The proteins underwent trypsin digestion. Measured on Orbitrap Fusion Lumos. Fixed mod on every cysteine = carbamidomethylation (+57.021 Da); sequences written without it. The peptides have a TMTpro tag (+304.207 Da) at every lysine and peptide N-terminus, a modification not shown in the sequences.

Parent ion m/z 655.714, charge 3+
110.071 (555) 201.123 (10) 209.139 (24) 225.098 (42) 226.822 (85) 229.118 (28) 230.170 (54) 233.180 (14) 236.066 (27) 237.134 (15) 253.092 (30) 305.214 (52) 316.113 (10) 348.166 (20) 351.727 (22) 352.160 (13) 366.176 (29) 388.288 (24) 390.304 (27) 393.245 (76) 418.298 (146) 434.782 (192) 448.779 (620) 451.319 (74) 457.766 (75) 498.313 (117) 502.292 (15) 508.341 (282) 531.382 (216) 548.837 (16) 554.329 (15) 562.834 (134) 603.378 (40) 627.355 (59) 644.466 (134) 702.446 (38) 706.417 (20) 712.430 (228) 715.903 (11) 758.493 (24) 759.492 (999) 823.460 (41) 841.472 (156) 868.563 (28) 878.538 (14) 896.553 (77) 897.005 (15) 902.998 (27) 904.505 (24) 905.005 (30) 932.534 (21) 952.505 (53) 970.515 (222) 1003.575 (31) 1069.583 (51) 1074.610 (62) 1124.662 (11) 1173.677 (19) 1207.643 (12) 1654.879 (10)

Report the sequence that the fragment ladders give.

For the precursor at m/z 655.714 in charge state 3+, the neutral mass is 1964.120 Da.

y-ion series, C-terminus onward, starting at 19.018 (water plus a proton):
y1 451.319: +432.301 = K(+304.21)
y2 508.341: +57.022 = G
y4 712.430: +204.089 = a gap (could be F + G, in either order)
y5 841.472: +129.042 = E
y6 970.515: +129.043 = E
y7 1069.583: +99.068 = V
Delta (MH+ - last y): 895.54 = residues not identified by this step

b series, N-terminal residue first, counted from a proton (1.007):
b1 418.298: +417.291 = L/I with the terminal +304.21
b2 531.382: +113.084 = L/I
b3 644.466: +113.084 = L/I
b4 759.492: +115.026 = D
b5 896.553: +137.061 = H
b7 1124.662: +228.109 = a gap (could be D + L/I, or E + V, or M + P, in either order)

Reading, N- to C-terminus: LLLDHVEE[204.089]GK (unresolved stretches are given as masses). Leu and Ile weigh the same, so both are written L.

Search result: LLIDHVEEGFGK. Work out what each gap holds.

The gap of 204.089 is GF, calculated 204.090.
The whole peptide comes to 1964.123 Da, against 1964.120 measured.

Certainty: 99%
Matched peaks: [(110.071, "H immonium"), (201.123, "internal ID-CO"), (209.139, "internal HV-CO"), (225.098, "internal DH-CO"), (229.118, "internal ID"), (237.134, "internal HV"), (253.092, "internal DH"), (305.214, "tag ion"), (316.113, "internal EEG"), (352.160, "internal DHV"), (366.176, "internal IDH"), (390.304, "a1"), (418.298, "b1"), (448.779, "b5^2"), (451.319, "y1"), (498.313, "b6^2"), (508.341, "y2"), (531.382, "b2"), (562.834, "b7^2"), (627.355, "b8^2"), (644.466, "b3"), (712.430, "y4"), (759.492, "b4"), (823.460, "y5-H2O"), (841.472, "y5"), (878.538, "b5-H2O"), (896.553, "b5"), (952.505, "y6-H2O"), (970.515, "y6"), (1069.583, "y7"), (1124.662, "b7")]